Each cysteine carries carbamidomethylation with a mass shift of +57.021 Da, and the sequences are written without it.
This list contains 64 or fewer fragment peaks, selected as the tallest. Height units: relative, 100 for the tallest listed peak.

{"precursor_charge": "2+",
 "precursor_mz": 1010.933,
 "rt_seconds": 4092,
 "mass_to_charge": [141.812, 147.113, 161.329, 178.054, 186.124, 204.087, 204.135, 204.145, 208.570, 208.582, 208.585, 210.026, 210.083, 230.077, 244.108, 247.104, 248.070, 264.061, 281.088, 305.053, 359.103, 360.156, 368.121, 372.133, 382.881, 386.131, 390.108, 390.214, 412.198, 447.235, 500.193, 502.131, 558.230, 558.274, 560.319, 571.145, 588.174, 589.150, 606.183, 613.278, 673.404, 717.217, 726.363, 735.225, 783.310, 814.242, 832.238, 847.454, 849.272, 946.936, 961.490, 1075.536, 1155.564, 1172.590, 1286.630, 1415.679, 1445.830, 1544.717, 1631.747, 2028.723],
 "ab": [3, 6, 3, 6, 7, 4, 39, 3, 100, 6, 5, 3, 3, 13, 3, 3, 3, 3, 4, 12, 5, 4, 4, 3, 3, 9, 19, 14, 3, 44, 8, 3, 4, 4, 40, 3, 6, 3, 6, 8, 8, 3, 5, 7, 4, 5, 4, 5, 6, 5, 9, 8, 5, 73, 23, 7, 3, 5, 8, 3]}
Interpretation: NDCSEENPNCQILGWGK, 99%
Mods: only the fixed ones
Molecular formula: C82H125N25O31S2
Calculated mass: 2019.8415 Da
Cleavages seen: 14 of 16
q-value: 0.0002
Peak identities: y1 147.11 | y2 204.14 | y3 390.21 | y4 447.24 | y5 560.32 | y6 673.40 | y8 961.49 | y9 1075.54 | y10 1172.59 | y11 1286.63 | y12 1415.68 | y13 1544.72 | y14 1631.75 | b2 230.08 | b3 390.11 | b5 606.18 | b6 735.23 | b7 849.27 | y2-18 186.12 | y10-17 1155.56 | b5-18 588.17 | b5-17 589.15 | b6-18 717.22 | b7-17 832.24 | internal-GW 244.11 | internal-CS 248.07 | internal-PNC 372.13 | internal-PNCQ 500.19 | internal-PNCQI 613.28 | internal-PNCQIL 726.36

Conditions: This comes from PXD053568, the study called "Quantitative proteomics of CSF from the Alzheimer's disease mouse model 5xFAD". Biological source: Mus musculus. Recorded for this sample: material: cerebrospinal fluid. The proteins were cleaved with trypsin. Instrument = Q Exactive HF; fragmentation = HCD.